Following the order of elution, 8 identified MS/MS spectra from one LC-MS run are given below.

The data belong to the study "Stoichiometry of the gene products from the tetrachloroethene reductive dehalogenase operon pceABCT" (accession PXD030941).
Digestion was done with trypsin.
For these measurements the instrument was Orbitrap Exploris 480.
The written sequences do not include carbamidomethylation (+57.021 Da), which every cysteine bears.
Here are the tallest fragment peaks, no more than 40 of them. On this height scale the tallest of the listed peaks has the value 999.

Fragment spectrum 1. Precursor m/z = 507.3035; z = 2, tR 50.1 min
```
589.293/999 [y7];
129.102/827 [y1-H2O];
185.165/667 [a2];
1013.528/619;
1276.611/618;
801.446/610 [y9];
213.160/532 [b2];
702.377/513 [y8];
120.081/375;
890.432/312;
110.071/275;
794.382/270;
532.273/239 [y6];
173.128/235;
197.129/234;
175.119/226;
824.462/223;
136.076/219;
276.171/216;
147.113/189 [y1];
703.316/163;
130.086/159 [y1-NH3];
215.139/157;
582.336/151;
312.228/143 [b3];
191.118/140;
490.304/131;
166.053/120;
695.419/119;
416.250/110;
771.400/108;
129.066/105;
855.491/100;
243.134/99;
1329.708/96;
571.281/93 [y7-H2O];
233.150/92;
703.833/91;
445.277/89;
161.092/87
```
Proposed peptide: LVVIGPSGSGK
Estimated probability: 99%
Explained intensity: 46%
Measured neutral mass: 1012.592 Da

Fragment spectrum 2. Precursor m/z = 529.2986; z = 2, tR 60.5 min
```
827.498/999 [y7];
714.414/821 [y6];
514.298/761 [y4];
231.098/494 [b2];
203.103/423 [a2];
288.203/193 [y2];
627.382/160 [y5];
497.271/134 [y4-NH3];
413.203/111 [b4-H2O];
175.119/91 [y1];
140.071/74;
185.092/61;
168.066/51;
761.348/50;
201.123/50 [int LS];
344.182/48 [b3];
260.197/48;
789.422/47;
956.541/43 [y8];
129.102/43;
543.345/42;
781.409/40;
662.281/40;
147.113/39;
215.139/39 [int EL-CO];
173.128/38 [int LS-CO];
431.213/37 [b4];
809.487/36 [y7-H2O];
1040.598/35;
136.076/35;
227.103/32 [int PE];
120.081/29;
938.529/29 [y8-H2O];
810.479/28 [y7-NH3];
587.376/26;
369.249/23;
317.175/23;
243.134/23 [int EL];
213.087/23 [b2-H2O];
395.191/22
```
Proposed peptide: TELSIPELR
Estimated probability: 99%
Explained intensity: 86%
Measured neutral mass: 1056.583 Da

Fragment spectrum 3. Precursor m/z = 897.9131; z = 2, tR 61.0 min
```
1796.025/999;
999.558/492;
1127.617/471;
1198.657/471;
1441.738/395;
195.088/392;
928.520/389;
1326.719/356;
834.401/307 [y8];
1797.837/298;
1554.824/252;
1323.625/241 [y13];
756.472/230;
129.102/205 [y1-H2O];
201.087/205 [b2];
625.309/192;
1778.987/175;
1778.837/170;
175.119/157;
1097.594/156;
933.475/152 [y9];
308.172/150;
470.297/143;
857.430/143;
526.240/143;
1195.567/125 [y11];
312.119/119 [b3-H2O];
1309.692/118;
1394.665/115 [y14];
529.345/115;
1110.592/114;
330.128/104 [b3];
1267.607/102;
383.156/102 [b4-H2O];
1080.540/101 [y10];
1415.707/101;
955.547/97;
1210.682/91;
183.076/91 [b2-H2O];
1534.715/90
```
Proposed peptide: EAEAAGADFVGAEDMIAK
Estimated probability: 90%
Explained intensity: 21%
Measured neutral mass: 1793.812 Da
Further peaks fit a co-eluting peptide: KLLDQAQAGDNIGALLR/2 at m/z 898.50, with y1 175.119, b4 470.297, y5 529.345, y7 756.472, y9 928.520, y10 999.558, y11 1127.617, y12 1198.657, y13 1326.719, y14 1441.738, y15 1554.824

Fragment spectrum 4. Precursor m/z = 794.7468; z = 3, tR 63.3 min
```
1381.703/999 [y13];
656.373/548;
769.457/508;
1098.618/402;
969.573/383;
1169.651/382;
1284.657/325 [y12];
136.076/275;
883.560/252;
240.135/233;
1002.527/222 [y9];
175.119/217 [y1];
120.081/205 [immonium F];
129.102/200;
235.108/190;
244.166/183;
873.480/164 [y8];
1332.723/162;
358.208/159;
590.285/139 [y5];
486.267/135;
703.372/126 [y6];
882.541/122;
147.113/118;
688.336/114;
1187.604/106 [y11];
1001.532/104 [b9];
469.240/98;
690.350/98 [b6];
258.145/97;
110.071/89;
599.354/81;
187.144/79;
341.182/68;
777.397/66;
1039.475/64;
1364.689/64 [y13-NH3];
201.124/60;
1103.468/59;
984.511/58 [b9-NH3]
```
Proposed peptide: KLGEDFPITPPGQEGLLSEAQR
Estimated probability: 90%
Explained intensity: 36%
Measured neutral mass: 2381.219 Da

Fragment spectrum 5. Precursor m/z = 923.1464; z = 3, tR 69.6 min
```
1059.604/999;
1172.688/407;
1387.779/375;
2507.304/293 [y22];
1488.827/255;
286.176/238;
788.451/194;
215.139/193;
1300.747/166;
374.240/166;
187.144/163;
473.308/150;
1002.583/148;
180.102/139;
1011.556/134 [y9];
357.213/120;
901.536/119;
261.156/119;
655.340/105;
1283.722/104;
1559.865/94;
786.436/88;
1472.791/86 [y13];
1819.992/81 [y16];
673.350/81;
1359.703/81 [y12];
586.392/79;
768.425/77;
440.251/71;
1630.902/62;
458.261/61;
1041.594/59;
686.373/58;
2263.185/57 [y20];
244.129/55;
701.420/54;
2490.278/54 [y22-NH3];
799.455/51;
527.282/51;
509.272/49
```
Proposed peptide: LM(+15.99)PFIESNPHLLGQYPEILNQAAR
Estimated probability: 90%
Explained intensity: 13%
Measured neutral mass: 2766.417 Da

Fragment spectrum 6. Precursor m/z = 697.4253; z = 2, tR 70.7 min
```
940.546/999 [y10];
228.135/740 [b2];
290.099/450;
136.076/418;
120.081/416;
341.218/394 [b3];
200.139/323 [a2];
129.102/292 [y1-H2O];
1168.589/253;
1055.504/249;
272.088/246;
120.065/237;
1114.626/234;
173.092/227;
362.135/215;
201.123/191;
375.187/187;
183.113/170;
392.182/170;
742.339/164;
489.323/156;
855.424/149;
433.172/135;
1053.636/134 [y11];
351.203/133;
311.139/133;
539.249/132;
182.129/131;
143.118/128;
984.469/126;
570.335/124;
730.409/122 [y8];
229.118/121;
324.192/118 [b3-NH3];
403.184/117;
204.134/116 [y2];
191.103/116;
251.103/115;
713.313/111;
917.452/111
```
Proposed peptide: VQIIPLGGLGEIGK
Estimated probability: 90%
Explained intensity: 36%
Measured neutral mass: 1392.836 Da

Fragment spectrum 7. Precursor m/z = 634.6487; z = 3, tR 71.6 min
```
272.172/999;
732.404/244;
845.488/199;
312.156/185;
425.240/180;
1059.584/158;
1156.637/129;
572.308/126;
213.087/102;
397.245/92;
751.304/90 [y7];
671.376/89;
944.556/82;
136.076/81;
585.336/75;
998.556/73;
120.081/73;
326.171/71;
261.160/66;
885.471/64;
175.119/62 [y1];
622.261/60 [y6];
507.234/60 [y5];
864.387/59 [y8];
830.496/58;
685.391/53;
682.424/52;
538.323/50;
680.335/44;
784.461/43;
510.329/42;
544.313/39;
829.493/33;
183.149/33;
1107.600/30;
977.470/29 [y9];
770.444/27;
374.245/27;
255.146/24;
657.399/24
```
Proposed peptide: GNPTVEVEVLLEDGSMGR
Estimated probability: 90%
Explained intensity: 9%
Measured neutral mass: 1900.924 Da
Further peaks fit a co-eluting peptide: IPDVLFVVDPR/2 at m/z 635.36, with y2 272.172, b3 326.171, b4 425.240, b5 538.323, y5 585.336, b6 685.391, y6 732.404, b7 784.461, y7 845.488, y8 944.556, b9 998.556, y9 1059.584, y10 1156.637

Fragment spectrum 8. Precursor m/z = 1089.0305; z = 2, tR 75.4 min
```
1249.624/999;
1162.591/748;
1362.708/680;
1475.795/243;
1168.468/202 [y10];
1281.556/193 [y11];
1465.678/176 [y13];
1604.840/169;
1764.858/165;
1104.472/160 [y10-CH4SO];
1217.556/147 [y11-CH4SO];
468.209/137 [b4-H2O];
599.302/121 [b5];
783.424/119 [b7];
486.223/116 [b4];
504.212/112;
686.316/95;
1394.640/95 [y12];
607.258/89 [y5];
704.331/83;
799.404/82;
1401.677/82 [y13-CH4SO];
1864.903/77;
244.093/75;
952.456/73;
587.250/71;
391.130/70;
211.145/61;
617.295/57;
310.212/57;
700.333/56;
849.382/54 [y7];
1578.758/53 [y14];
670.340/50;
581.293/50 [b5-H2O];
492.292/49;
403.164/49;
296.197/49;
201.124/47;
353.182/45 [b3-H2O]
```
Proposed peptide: ELQDIIAILGM(+15.99)DELSEDEK
Estimated probability: 90%
Explained intensity: 30%
Measured neutral mass: 2176.046 Da